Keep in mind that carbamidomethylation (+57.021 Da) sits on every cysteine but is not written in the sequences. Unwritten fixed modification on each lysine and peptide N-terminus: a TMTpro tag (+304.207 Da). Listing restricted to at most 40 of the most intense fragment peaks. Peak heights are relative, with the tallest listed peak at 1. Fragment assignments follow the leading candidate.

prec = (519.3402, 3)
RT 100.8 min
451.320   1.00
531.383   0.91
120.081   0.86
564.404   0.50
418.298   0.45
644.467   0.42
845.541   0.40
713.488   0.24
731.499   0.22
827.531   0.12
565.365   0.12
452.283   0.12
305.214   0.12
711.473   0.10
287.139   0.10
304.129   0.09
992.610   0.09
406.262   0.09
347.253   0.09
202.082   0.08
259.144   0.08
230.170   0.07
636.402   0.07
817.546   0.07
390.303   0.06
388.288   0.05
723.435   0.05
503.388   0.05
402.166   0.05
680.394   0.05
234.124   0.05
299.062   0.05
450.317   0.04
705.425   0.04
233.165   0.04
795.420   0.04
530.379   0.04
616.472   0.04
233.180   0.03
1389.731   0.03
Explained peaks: y1 = 451.320; y2 = 564.404; y3 = 711.473; b1 = 418.298; b2 = 531.383; b3 = 644.467; b4 = 731.499; b5 = 845.541; b6 = 992.610; b4-18 = 713.488; b5-18 = 827.531; a1 = 390.303; a2 = 503.388; a3 = 616.472; a5 = 817.546; int. SN = 202.082; Imm-F = 120.081; whole tag = 305.214
Candidate: LLISNFIK (prob. 80%); or LIISNFLK (prob. 15%)
Mass alone cannot separate the I and L versions.
Neutral mass: 1554.999 Da

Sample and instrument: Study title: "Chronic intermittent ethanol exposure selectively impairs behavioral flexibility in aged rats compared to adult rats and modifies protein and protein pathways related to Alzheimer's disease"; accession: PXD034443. Organism: Rattus norvegicus. The sample: material: hippocampus; time: young adult (8 weeks old at start); tmt mix: ethanol gavage and water gavage rats; fraction: 6. Protein digestion was performed with trypsin. The mass spectrometer used for acquisition was Q Exactive HF.